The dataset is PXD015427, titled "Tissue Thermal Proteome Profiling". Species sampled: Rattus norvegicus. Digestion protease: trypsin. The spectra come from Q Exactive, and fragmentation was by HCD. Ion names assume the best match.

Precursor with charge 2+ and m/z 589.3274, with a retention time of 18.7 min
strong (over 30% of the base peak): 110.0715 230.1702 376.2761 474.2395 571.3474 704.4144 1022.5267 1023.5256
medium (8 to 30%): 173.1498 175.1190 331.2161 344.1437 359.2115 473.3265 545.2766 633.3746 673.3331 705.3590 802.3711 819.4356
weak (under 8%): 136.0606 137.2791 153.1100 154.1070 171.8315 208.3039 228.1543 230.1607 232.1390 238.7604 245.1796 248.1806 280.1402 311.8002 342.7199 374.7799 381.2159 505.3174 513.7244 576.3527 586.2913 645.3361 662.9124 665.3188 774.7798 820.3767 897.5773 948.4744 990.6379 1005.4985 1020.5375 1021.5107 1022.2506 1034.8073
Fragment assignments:
376.28 y1 +K(tmt)
505.32 y2 +E
576.35 y3 +A
633.37 y4 +G
704.41 y5 +A
819.44 y6 +D
359.21 b1 +(tmt)-E
474.24 b2 +D
545.28 b3 +A
673.33 b5 +GA
802.37 b6 +E
331.22 a1
645.34 a5
230.17 cleaved tag
Call: (tmt)-EDAGAEK(tmt) (firm)
Modifications: a TMT 6/10/11-plex tag on the N-terminus and a TMT 6/10/11-plex tag on K7 | Calculated mass: 1176.6392 Da | Intensity explained: 44% | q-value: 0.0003 | Precursor neutral mass: 1176.640 Da | Order not fixed by the main ion series: none